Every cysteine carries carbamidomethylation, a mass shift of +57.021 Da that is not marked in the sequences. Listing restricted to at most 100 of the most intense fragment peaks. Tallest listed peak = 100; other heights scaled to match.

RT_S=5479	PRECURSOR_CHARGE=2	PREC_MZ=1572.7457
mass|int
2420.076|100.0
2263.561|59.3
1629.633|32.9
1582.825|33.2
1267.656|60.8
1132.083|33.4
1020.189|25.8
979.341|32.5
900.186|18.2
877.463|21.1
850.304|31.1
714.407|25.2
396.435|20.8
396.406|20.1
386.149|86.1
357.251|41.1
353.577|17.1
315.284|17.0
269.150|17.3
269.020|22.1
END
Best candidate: EEIPCQYEGDEIVMALNYLYVEEPLK 60%
Fragment annotation: 357.25 y3, 386.15 int PCQ, 714.41 y6, 877.46 y7, 1267.66 y10, 1582.83 y13

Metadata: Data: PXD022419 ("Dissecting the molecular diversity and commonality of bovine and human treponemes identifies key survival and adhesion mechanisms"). The digest was prepared with trypsin. What were the spectra measured on? Q Exactive.